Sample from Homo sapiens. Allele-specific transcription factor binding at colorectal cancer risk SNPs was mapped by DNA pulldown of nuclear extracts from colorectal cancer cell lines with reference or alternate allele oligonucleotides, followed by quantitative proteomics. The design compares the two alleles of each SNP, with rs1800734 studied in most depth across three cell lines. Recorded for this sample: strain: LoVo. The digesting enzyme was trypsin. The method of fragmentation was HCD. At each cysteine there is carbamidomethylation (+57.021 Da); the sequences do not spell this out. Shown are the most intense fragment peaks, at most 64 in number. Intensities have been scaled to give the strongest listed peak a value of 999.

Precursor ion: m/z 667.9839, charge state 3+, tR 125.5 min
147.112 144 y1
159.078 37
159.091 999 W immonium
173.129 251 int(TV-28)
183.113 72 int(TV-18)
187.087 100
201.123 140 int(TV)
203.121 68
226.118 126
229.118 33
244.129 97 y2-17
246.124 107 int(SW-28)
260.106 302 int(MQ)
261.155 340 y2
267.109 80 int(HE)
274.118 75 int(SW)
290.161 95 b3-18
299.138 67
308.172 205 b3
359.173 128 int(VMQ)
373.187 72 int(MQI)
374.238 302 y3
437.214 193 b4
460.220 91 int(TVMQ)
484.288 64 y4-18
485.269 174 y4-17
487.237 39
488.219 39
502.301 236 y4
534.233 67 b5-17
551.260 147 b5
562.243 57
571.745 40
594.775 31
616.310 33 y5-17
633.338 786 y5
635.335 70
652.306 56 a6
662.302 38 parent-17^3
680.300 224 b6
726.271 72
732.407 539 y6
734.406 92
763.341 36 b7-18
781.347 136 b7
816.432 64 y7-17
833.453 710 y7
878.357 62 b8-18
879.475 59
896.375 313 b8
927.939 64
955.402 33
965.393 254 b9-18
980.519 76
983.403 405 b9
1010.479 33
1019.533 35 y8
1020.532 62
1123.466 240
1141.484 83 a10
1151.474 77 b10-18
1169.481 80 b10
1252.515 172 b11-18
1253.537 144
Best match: GIHENETDSWTVMQINK
Confidence: near certain, 99%
Elemental formula: C85H132N24O30S; Explained intensity: 84%; Cleavages seen: 14 of 16; Protein: Nucleolus and neural progenitor protein (NEPRO, Q6NW34); Protein positions: 529-545; Species: Homo sapiens; Precursor neutral mass: 2000.930 Da; Stretches of unproven order: G1-H3